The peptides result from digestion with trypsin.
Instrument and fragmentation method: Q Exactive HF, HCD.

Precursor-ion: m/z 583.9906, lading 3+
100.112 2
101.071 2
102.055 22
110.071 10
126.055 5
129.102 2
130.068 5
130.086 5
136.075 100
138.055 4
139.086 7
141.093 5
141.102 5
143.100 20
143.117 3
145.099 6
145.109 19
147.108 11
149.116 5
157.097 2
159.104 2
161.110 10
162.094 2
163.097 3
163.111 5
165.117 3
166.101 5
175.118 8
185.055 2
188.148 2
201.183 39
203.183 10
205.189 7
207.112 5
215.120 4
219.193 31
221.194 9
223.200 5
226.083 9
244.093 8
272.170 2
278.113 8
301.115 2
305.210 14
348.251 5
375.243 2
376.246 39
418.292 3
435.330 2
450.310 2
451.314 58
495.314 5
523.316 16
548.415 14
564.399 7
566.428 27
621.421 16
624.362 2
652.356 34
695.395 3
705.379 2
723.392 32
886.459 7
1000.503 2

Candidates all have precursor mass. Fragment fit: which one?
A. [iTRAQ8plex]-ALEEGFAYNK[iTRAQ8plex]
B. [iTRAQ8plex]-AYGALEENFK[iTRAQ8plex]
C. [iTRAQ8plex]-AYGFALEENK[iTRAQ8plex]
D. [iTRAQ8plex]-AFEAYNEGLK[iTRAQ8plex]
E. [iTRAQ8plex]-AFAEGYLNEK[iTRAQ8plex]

[iTRAQ8plex]-AFEAYNEGLK[iTRAQ8plex], choice D.

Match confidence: very strong
Explained peaks:
mz,ion
136.075,Y immonium
451.314,y(1)+
376.246,b(1)+
652.356,b(3)+
723.392,b(4)+
102.055,E immonium
621.421,y(3)+
523.316,b(2)+
305.210,intact tag
226.083,int(NE-H2O)
244.093,int(NE)
278.113,int(YN)
564.399,y(2)+
886.459,b(5)+
495.314,a(2)+
348.251,a(1)+
695.395,a(4)+
1000.503,b(6)+
301.115,int(NEG)
624.362,a(3)+
705.379,b(4)-H2O+